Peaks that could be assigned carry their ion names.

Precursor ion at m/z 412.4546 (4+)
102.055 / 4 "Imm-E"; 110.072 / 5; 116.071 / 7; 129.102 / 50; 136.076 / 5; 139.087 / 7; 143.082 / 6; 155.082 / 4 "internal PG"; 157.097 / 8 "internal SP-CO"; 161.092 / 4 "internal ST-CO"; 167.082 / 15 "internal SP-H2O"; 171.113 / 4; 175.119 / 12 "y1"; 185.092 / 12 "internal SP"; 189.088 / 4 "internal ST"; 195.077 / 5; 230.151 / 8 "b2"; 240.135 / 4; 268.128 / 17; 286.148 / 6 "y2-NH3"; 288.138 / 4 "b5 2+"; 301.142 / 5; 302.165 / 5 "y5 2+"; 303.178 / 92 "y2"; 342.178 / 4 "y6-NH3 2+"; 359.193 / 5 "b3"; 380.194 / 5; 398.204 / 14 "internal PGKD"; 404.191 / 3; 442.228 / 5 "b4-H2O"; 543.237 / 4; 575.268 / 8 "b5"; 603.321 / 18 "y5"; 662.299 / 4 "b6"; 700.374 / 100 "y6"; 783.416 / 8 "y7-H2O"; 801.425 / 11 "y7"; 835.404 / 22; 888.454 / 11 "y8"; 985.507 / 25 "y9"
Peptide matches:
1) TKETDSPSTPGKDQR | confident
Molecular formula: C66H111N21O28; Mass error: -0.9 ppm; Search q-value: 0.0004; Protein's organism: Homo sapiens; Residues whose order the peaks leave open: T1-K2, T4-D5, G11-D13

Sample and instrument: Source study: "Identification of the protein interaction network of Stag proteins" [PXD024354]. Sample organism: Homo sapiens. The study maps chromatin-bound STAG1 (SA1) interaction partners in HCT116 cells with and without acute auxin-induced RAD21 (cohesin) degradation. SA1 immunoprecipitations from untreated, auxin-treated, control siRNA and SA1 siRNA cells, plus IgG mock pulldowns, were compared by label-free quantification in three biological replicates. Conditions of this sample: strain: HCT116 RAD21-mAID-mClover OsTIR1; material: chromatin-bound protein immunoprecipitate. Digestion was done with trypsin. Acquired on Q Exactive. Multiply charged fragments may be listed at their singly charged m/z, since the data were charge-deconvoluted.